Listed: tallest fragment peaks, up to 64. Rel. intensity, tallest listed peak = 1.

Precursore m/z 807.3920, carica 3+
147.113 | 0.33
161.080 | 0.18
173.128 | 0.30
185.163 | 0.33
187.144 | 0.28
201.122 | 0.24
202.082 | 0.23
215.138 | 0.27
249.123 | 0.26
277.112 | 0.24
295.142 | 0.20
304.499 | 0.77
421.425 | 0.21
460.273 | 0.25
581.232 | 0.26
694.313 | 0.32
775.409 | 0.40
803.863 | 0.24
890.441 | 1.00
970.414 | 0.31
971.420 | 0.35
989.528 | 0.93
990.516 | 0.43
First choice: EQHDALEFFNSLVDSLDEALK
Confidence: 90%
Modifications: none; Elemental formula: C107H162N26O38; Monoisotopic mass: 2419.1543 Da; Precursor error: -0.1 ppm; Bonds covered: 8 of 20; Precursor neutral mass: 2419.154 Da
Peak identities: y1 at 147.113; y4 at 460.273; y7 at 775.409; y8 at 890.441; y9 at 989.528; b5 at 581.232; b6 at 694.313; b8 at 970.414; internal-SL-CO at 173.128; internal-SL at 201.122; internal-NS at 202.082; internal-FF at 295.142; b8 isotope at 971.420

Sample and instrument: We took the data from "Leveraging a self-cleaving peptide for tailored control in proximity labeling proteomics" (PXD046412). The sample was taken from Homo sapiens. The digest was prepared with trypsin. MS/MS acquired on Q Exactive HF. The peak lists were processed by MaxQuant, which moves fragments of known charge to their 1+ m/z.